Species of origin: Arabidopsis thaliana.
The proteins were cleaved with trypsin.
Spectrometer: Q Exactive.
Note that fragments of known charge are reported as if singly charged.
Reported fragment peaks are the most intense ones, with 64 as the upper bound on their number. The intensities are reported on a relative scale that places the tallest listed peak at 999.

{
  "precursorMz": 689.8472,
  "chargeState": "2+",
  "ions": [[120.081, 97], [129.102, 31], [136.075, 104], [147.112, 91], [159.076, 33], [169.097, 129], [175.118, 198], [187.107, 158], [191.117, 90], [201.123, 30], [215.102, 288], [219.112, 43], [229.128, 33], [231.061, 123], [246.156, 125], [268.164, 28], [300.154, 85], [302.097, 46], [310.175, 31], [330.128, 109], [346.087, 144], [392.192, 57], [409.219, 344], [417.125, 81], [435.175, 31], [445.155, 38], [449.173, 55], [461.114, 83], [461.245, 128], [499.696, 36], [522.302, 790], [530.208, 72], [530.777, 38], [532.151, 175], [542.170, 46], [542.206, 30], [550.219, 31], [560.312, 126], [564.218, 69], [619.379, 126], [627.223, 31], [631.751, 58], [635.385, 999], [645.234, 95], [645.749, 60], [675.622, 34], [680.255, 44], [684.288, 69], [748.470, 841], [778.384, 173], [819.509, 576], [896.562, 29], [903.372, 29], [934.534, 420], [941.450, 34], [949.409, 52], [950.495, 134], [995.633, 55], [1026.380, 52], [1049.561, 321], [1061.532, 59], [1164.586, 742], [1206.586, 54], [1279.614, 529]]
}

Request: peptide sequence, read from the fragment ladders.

Precursor m/z = 689.8472, charge = 2+, neutral mass = 1377.680 Da.

y series, read from the C-terminus, beginning at water plus a proton (19.018):
y1 175.118: +156.100 = R
y2 246.156: +71.038 = A
y3 409.219: +163.063 = Y
y4 522.302: +113.083 = L/I
y5 635.385: +113.083 = L/I
y6 748.470: +113.085 = L/I
y7 819.509: +71.039 = A
y8 934.534: +115.025 = D
y9 1049.561: +115.027 = D
y10 1164.586: +115.025 = D
y11 1279.614: +115.028 = D
MH+ exceeds the last y ion by 99.07, corresponding to V

b series read N-terminus first; origin at a proton (1.007):
b2 215.102: +214.095 = a gap that may be D + V (this step gives no order)
b3 330.128: +115.026 = D
b4 445.155: +115.027 = D

The peptide matched here is VDDDDALILYAR; its mass is calculated as 1377.678 Da. These steps cannot tell L from I.

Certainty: confident, 99%
Explained peaks: 635.385 y5; 748.470 y6; 522.302 y4; 1164.586 y10; 819.509 y7; 1279.614 y11; 934.534 y8; 409.219 y3; 1049.561 y9; 215.102 b2; 175.118 y1; 187.107 a2; 346.087 internal DDD; 246.156 y2; 231.061 internal DD; 330.128 b3; 136.075 imm. Y; 300.154 internal DAL; 461.114 internal DDDD; 417.125 internal DDDA; 392.192 y3-NH3; 542.170 b5-H2O; 302.097 internal DDA; 445.155 b4; 229.128 y2-NH3